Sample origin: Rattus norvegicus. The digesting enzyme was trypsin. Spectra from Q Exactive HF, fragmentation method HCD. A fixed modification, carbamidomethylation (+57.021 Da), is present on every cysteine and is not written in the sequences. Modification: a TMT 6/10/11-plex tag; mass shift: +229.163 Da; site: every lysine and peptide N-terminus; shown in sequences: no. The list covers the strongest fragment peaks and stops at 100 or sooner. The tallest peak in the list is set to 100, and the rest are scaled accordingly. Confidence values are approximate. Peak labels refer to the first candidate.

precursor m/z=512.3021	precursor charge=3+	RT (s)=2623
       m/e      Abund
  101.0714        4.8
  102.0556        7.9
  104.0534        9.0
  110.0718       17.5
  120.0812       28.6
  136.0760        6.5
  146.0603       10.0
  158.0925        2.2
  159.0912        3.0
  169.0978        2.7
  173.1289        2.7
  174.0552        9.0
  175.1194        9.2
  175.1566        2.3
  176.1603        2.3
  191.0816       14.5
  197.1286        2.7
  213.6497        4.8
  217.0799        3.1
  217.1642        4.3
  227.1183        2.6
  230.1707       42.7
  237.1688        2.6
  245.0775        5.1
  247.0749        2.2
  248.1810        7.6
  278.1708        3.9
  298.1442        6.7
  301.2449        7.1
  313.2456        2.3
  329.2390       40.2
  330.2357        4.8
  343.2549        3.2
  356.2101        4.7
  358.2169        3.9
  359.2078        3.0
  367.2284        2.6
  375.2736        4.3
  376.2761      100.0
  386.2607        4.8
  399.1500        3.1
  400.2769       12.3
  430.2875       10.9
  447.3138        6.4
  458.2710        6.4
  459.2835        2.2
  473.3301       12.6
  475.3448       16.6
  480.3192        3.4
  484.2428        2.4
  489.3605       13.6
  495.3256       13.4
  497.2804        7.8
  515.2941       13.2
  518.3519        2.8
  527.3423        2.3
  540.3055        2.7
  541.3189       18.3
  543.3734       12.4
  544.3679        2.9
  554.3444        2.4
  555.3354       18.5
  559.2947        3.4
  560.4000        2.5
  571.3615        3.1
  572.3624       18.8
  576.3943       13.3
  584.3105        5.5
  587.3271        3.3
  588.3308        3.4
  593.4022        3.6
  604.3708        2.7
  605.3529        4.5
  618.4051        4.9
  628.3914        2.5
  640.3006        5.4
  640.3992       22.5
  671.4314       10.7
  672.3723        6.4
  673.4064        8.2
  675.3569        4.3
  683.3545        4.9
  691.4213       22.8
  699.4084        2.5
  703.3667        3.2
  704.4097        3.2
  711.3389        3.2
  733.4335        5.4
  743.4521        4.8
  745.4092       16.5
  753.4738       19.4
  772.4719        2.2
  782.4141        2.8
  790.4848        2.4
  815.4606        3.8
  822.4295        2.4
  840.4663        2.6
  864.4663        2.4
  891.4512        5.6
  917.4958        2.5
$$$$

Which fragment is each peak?
376.2761 y1 +K; 489.3605 y2 +L; 618.4051 y3 +E; 733.4335 y4 +D; 864.4663 y5 +M; 430.2875 b2 +TV; 543.3734 b3 +L; 671.4314 b4 +Q; 917.4958 b6 +MD; 358.2169 y4-H2O++; 101.0714 imm(Q); 102.0556 imm(E); 104.0534 imm(M); 230.1707 cleaved tag

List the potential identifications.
{"TVLQMDELK": "95%"}

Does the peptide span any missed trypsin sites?
No missed sites.

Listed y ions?
y1, y2, y3, y4 and y5.

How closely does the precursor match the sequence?
The calculated m/z comes out at 512.3020, for an error of +0.2 ppm.

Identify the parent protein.
Exosome RNA helicase MTR4 (Mtrex, A0A8I5ZXU0), residues 844 to 852; number of other genes with the same peptide: 1.